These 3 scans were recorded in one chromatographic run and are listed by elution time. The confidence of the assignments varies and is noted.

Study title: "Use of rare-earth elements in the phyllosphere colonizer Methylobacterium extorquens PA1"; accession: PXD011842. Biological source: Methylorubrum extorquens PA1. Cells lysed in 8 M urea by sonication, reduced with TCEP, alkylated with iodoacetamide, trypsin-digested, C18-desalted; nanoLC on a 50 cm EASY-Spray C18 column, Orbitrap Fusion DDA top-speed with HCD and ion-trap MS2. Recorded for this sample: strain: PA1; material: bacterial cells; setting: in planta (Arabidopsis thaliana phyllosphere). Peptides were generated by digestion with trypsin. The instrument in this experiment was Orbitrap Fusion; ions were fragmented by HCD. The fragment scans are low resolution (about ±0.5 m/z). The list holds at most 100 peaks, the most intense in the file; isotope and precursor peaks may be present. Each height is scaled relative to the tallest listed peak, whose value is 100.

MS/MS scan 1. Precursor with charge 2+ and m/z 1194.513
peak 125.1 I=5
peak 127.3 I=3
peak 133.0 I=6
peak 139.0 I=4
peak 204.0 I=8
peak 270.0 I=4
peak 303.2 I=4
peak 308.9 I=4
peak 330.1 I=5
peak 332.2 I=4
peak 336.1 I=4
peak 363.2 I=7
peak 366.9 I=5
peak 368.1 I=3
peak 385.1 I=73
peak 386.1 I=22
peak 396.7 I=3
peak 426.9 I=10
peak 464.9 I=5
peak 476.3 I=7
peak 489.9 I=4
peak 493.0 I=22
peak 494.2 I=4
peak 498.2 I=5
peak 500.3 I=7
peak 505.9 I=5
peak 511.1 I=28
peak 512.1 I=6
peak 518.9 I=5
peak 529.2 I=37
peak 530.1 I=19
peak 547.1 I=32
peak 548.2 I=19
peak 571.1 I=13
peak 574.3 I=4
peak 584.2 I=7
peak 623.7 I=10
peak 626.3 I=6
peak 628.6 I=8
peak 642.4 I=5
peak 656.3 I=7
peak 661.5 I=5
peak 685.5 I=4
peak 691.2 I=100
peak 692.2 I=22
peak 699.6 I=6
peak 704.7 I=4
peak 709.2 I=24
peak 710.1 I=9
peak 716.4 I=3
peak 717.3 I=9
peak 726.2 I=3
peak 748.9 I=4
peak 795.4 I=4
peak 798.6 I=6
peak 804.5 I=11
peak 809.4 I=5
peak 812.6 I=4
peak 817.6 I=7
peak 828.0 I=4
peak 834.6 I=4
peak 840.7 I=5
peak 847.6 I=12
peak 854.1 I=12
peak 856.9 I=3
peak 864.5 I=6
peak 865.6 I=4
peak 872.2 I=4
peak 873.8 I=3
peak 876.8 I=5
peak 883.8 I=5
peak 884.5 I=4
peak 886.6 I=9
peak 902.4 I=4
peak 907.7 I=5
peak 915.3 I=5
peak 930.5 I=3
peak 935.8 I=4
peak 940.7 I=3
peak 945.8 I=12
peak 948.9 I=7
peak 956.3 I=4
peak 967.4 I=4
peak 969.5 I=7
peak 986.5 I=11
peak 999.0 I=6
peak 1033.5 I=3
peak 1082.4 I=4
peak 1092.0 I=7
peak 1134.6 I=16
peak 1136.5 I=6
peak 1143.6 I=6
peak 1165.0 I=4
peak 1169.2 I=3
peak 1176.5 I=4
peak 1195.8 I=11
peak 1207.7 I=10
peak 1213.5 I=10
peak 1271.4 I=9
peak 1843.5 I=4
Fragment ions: no assignments
Top candidate: unidentified

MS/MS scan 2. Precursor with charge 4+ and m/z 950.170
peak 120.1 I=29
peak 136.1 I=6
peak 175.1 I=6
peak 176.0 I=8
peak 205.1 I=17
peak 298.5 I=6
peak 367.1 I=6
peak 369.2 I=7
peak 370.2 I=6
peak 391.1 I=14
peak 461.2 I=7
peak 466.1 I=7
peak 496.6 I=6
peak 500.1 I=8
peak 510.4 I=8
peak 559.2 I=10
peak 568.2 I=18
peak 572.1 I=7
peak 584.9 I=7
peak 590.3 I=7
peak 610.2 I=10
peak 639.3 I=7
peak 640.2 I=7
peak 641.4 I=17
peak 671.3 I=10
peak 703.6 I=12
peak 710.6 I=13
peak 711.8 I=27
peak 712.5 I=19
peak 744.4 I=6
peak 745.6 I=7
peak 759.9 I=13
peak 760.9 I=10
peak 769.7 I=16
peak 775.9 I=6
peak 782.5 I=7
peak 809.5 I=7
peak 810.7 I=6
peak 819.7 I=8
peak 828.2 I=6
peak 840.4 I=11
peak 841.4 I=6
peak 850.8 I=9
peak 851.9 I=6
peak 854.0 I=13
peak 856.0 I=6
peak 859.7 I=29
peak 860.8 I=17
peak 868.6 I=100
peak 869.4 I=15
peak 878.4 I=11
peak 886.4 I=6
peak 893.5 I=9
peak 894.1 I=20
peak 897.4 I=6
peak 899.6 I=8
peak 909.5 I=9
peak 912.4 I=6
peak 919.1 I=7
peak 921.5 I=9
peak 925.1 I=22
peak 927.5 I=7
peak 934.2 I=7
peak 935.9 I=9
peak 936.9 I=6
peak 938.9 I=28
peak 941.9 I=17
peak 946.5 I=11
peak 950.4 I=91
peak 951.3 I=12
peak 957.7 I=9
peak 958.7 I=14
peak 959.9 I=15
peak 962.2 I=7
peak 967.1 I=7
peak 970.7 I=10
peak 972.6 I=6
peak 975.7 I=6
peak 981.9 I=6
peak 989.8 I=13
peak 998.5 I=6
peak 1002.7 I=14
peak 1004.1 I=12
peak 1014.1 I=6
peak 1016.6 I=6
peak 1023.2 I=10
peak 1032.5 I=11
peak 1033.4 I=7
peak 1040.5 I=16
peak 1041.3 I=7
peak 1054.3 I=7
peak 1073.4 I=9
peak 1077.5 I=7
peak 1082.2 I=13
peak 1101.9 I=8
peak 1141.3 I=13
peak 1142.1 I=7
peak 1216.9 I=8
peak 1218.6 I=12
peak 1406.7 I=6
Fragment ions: no assignments
Top candidate: unknown

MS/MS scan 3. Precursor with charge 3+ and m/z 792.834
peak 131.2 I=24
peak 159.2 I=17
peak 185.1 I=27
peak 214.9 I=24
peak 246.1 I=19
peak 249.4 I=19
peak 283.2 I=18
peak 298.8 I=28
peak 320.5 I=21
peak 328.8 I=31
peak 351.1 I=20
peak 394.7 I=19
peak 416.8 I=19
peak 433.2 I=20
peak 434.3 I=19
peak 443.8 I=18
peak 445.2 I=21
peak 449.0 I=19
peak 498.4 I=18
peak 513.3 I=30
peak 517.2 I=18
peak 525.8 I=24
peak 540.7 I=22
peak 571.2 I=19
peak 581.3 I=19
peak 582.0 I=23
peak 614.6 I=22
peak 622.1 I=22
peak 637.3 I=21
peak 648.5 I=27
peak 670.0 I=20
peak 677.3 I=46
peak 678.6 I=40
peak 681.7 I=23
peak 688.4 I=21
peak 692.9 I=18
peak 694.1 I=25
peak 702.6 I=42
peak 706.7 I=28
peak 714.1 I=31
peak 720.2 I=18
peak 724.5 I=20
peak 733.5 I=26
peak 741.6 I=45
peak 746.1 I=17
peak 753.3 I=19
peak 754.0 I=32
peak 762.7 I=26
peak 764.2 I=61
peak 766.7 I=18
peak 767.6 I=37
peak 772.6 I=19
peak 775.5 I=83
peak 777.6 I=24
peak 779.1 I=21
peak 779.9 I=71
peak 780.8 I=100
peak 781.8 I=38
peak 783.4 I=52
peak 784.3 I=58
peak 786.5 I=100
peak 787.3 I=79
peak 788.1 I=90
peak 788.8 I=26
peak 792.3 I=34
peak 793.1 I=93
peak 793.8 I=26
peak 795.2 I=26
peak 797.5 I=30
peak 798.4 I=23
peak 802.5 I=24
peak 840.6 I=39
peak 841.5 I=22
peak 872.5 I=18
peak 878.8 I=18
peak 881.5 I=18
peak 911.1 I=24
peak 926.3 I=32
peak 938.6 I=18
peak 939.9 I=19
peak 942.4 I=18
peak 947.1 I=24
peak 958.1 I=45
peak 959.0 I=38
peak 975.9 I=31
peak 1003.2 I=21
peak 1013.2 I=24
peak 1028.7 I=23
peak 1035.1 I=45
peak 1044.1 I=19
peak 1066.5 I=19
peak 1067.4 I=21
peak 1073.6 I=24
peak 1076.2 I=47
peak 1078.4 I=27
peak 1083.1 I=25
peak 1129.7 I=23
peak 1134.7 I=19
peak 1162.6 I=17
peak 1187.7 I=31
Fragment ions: no assignments
Top candidate: no peptide assigned